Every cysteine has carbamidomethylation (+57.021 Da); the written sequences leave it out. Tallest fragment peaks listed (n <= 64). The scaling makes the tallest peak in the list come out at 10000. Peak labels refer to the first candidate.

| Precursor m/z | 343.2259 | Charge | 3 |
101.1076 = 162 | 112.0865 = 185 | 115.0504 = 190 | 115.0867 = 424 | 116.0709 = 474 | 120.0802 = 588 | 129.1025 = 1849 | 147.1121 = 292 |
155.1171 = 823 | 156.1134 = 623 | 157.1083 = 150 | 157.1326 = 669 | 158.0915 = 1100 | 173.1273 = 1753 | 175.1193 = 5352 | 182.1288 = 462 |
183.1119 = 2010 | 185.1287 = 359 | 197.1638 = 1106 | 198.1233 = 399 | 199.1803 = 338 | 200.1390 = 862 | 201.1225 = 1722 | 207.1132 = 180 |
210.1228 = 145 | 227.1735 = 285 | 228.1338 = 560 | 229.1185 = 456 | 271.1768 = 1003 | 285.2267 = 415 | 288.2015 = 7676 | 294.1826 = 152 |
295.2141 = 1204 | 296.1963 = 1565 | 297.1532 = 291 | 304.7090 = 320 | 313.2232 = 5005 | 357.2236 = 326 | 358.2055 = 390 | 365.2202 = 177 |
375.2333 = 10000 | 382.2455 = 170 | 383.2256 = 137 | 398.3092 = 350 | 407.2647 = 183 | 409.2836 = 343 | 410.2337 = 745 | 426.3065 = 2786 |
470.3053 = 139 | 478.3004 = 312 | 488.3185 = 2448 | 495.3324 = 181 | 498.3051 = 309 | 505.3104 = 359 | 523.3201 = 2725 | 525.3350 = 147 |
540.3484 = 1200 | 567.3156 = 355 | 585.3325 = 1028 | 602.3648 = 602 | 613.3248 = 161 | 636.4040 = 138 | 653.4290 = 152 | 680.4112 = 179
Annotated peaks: 175.12 [y1], 288.20 [y2], 375.23 [y3], 488.32 [y4], 602.36 [y5], 200.14 [b2], 313.22 [b3], 426.31 [b4], 540.35 [b5], 653.43 [b6], 157.11 [y1-H2O], 158.09 [y1-NH3], 271.18 [y2-NH3], 357.22 [y3-H2O], 358.21 [y3-NH3], 470.31 [y4-H2O], 585.33 [y5-NH3], 182.13 [b2-H2O], 183.11 [b2-NH3], 295.21 [b3-H2O], 296.20 [b3-NH3], 409.28 [b4-NH3], 523.32 [b5-NH3], 636.40 [b6-NH3], 101.11 [a1], 285.23 [a3], 398.31 [a4], 157.13 [int(AI-CO)], 173.13 [int(LS-CO)], 185.13 [int(AI)], 199.18 [int(IL-CO)], 201.12 [int(LS)], 227.17 [int(IL)], 228.13 [int(LN)], 112.09 [immonium R-NH3]
Putative IDs:
- KAILNLSLR	99%
Theoretical neutral mass: 1026.6550 Da | Matched intensity: 83% | Precursor neutral mass: 1026.656 Da | Residues whose order the peaks leave open: K1-A2

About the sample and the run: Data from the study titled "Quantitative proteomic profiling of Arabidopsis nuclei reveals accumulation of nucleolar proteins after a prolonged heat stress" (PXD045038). The sample was sourced from Arabidopsis thaliana. The sample: strain: Col-0; material: seedling nuclei; time: 15-day-old seedlings; medium: MS medium with 1% sucrose; extract: nuclear protein extract. The protein sample was treated with trypsin for digestion. The peptides were measured on Q Exactive Plus.